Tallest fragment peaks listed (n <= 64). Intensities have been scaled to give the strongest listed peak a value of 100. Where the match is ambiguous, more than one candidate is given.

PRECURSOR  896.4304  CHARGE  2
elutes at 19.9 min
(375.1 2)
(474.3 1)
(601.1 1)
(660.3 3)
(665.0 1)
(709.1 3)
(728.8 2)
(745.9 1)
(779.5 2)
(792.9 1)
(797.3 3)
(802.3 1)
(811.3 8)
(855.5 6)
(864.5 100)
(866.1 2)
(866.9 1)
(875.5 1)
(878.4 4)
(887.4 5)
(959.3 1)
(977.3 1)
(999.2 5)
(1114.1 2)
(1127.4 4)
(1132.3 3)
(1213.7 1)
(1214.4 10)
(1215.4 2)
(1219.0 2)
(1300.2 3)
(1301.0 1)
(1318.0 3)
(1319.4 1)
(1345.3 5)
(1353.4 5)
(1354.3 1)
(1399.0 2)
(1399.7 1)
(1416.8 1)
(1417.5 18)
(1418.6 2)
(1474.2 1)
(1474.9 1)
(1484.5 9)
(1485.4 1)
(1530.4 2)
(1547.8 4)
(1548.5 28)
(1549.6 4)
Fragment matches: [(1548.5, "b14+"), (1417.5, "b13+"), (1214.4, "y11+"), (811.3, "y14++"), (999.2, "y9+"), (887.4, "precursor-H2O++"), (1549.6, "b14+ 13C"), (1127.4, "y10+"), (660.3, "y6+"), (797.3, "y7+"), (1132.3, "b10+"), (709.1, "b13++"), (375.1, "y3+"), (866.1, "a8+"), (1215.4, "y11+ 13C"), (1418.6, "b13+ 13C")]
Sequence: AVM[Oxidation]EMSQTTHSVVMPK [moderate, 65%] / AVMEM[Oxidation]SQTTHSVVMPK [very weak, 35%]
These differ only in where the modification sits.

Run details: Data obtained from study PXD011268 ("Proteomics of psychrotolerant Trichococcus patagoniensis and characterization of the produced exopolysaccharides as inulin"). Biological source: Trichococcus patagoniensis. The sample: strain: DSM 18806T; material: cells; treatment: growth at 0 °C; extract: French press lysate, in-gel tryptic digest; fraction: gel slice b. Enzyme used for proteolysis: trypsin. Note that the data were acquired on LTQ Orbitrap with CID fragmentation. Fragment m/z values are accurate only to about 0.5.